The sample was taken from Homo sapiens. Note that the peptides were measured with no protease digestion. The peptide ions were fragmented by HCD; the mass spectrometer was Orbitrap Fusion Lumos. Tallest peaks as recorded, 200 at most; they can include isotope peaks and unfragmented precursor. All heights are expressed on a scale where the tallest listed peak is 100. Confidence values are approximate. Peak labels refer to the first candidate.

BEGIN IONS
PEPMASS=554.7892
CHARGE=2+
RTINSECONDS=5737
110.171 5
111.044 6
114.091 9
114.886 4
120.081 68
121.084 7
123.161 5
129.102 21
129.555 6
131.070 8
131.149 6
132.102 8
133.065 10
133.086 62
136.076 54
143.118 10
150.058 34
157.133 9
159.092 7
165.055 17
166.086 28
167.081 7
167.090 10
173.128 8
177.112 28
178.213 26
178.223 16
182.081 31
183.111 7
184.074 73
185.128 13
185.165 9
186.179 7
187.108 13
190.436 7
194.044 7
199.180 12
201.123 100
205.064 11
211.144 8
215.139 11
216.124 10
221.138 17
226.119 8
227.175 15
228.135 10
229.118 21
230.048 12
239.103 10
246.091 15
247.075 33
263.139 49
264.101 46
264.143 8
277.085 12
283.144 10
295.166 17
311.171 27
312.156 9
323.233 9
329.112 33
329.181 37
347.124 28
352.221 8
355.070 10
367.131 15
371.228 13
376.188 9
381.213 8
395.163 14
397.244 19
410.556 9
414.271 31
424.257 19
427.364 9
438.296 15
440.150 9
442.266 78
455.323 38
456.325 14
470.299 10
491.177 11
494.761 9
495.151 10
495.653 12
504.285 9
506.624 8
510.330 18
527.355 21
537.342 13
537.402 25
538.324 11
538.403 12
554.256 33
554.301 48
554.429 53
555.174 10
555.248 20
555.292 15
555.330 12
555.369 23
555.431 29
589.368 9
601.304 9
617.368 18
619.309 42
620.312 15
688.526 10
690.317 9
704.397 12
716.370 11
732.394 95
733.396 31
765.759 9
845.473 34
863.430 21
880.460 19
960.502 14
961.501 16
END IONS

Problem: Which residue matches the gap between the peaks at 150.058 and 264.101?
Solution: That is a gap of 114.043, so it matches asparagine (N) (residue mass 114.043).

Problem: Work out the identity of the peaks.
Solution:
- a2, 201.123
- b6, 732.394
- immonium F, 120.081
- y2, 264.101
- b5, 619.309
- y1, 150.058
- b7, 845.473
- y2-NH3, 247.075
- b6 M+1, 733.396
- y7-NH3, 863.430
- b2, 229.118
- y7, 880.460
- y2-H2O, 246.091
- b5 M+1, 620.312
- a6, 704.397
- y6-NH3, 716.370
- internal KDII, 470.299
- b5-H2O, 601.304
- b3, 376.188
- b4, 504.285
- immonium F M+1, 121.084

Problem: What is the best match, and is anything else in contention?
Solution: DLFKDIINM
Match probability: 0.99

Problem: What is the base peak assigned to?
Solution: At m/z 201.123 the ion is a2, which denotes the first 2 residues (DL), charge 1+, minus CO.

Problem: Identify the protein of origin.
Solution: Glycogen phosphorylase, liver form (PYGL, P06737), residues 757 to 765.

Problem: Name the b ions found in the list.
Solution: b2, b3, b4, b5, b6 and b7.